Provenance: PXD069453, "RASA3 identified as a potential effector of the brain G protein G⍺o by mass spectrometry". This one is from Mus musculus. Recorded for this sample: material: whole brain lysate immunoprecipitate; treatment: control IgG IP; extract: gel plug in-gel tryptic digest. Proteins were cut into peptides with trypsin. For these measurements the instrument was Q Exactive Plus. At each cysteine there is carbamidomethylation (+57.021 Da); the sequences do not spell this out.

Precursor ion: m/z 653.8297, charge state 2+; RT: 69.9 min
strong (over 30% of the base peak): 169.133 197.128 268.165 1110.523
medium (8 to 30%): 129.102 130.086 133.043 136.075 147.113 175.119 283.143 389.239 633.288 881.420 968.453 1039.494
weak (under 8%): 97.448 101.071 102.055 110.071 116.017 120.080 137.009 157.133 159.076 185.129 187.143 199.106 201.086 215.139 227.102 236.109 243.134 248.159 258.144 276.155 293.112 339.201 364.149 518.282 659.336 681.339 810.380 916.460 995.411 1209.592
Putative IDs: {"PVAASAEYELEK": "99%"}
PTMs: none | Mass error: -0.3 ppm | Cleavages seen: 11 of 11 | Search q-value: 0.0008 | From protein: Neurabin-1 (Ppp1r9a, H3BJD6) | Protein positions: 485-496 | Species: Mus musculus | Order not shown by the fragments: none
What each peak is: 102.055 = imm E, 129.102 = y1-H2O, 130.086 = y1-NH3, 136.075 = imm Y, 147.113 = y1, 159.076 = int(AS), 169.133 = a2, 197.128 = b2, 201.086 = int(AE), 215.139 = int(EL-CO), 243.134 = int(EL), 258.144 = y2-H2O, 268.165 = b3, 276.155 = y2, 293.112 = int(EY), 339.201 = b4, 364.149 = int(AEY), 389.239 = y3, 518.282 = y4, 681.339 = y5, 810.380 = y6, 881.420 = y7, 968.453 = y8, 1039.494 = y9, 1110.523 = y10, 1209.592 = y11